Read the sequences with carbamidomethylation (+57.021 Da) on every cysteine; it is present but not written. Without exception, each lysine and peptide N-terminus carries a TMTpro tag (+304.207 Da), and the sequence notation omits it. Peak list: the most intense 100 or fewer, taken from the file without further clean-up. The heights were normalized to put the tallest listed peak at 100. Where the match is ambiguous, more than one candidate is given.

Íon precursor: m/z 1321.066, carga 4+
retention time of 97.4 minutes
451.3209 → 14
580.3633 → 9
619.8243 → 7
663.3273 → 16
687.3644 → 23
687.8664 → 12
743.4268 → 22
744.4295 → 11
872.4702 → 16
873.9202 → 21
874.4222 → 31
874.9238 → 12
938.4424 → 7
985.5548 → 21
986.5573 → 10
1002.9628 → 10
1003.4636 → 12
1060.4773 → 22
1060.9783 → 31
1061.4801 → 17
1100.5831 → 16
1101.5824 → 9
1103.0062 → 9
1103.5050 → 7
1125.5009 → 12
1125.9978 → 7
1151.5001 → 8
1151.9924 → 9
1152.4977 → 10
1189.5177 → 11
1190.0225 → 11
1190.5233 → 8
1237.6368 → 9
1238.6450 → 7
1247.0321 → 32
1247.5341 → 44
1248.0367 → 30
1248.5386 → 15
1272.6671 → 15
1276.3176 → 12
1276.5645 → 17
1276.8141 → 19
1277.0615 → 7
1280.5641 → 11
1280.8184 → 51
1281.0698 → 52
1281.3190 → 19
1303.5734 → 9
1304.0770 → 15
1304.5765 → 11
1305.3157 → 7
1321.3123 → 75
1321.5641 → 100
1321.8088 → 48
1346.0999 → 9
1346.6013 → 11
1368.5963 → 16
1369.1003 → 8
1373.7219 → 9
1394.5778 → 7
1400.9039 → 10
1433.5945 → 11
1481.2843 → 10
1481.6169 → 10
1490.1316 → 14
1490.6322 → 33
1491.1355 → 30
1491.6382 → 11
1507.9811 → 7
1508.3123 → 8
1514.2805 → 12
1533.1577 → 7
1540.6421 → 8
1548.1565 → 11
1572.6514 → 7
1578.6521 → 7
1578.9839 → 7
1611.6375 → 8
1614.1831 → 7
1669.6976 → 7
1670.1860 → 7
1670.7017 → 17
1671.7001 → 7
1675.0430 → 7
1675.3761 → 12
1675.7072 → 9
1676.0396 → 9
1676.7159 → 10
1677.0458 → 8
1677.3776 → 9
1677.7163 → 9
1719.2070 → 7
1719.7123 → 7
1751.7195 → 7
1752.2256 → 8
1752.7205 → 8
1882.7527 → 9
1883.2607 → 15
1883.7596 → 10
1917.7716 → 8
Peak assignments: 451.32 = y_1 +K, 580.36 = y_2 +E, 743.43 = y_3 +Y, 872.47 = y_4 +E, 985.55 = y_5 +L, 1100.58 = y_6 +D, 1237.64 = y_7 +H, 1578.65 = y_32^3, 663.33 = b_3 +END, 1373.72 = b_6 +KYD, 687.36 = b_6^2, 873.92 = b_9^2 +EED, 938.44 = b_10^2 +E, 1002.96 = b_11^2 +E, 1060.48 = b_12^2 +D, 1189.52 = b_14^2 +EE, 1247.03 = b_15^2 +D, 1303.57 = b_16^2 +I, 1490.13 = b_19^2 +EED, 1751.72 = b_23^2, 1882.75 = b_25^2 +M[Oxidation]D, 1346.10 = y_19-H3PO4^2, 1719.21 = y_25-H3PO4^2, 687.87 = b_6^2 isotope, 744.43 = y_3 isotope, 874.42 = b_9^2 isotope, 874.92 = b_9^2 2nd isotope, 986.56 = y_5 isotope, 1003.46 = b_11^2 isotope, 1060.98 = b_12^2 isotope, 1061.48 = b_12^2 2nd isotope, 1101.58 = y_6 isotope, 1190.02 = b_14^2 isotope, 1190.52 = b_14^2 2nd isotope, 1238.65 = y_7 isotope, 1247.53 = b_15^2 isotope, 1248.04 = b_15^2 2nd isotope, 1248.54 = b_15^2 3rd isotope, 1304.08 = b_16^2 isotope, 1304.58 = b_16^2 2nd isotope, 1346.60 = y_19-H3PO4^2 isotope, 1490.63 = b_19^2 isotope, 1491.14 = b_19^2 2nd isotope, 1491.64 = b_19^2 3rd isotope, 1578.98 = y_32^3 isotope, 1719.71 = y_25-H3PO4^2 isotope, 1752.23 = b_23^2 isotope, 1752.72 = b_23^2 2nd isotope, 1883.26 = b_25^2 isotope, 1883.76 = b_25^2 2nd isotope
Peptide call: ENDKYDEEDEEDEEDIEEDN[Deamidated]MNYM[Oxidation]DS[Phospho]IHDLEYEK
Estimated confidence: likely
Alternative assignments: ENDKYDEEDEEDEEDIEEDNMN[Deamidated]YM[Oxidation]DS[Phospho]IHDLEYEK (unlikely)
Protein match: Plasmodium RESA N-terminal domain-containing protein (PF3D7_0402100, Q8I205); Taxon: Plasmodium falciparum; Observed mass: 5280.235 Da

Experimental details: Taxon: Plasmodium falciparum 3D7. Sample conditions: strain: 3D7; material: schizonts; treatment: compound 2 for 2 h then washout for 15 min; extract: phosphopeptides (SMOAC TiO2 and Fe-NTA), high pH reversed-phase fraction; tmt mix: PKG-GFP control, pkg T695A and pkg T695E lines (rapamycin treated), 3 biological x 2 technical replicates; fraction: 4. The peptides result from digestion with trypsin. The peptide ions were fragmented by CID; the mass spectrometer was Orbitrap Eclipse.